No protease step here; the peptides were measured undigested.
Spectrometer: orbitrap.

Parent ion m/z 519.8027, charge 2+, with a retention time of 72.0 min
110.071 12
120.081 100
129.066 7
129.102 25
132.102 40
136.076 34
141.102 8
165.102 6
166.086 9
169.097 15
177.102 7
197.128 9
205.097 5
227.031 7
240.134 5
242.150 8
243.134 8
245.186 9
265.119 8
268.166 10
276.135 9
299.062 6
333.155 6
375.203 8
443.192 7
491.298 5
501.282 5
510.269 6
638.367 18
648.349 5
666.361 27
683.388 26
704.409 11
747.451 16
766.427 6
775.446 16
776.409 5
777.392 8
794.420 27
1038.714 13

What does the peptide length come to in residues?
Peptide length = 9 residues.

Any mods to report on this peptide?
No reportable modification.

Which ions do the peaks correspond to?
120.081 F immonium
132.102 y1
136.076 Y immonium
177.102 internal-GF-CO
205.097 internal-GF
242.150 internal-QI
245.186 y2
276.135 internal-FQ
333.155 internal-GFQ
375.203 internal-GLGF
501.282 b5-H2O
638.367 a6
648.349 b6-H2O
666.361 b6
766.427 a7
776.409 b7-H2O
777.392 b7-NH3
794.420 b7

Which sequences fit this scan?
KYGLGFQII (near certain, 99%)

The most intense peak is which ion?
The peak at m/z 120.081 is the ion F immonium, which here means the immonium ion of phenylalanine.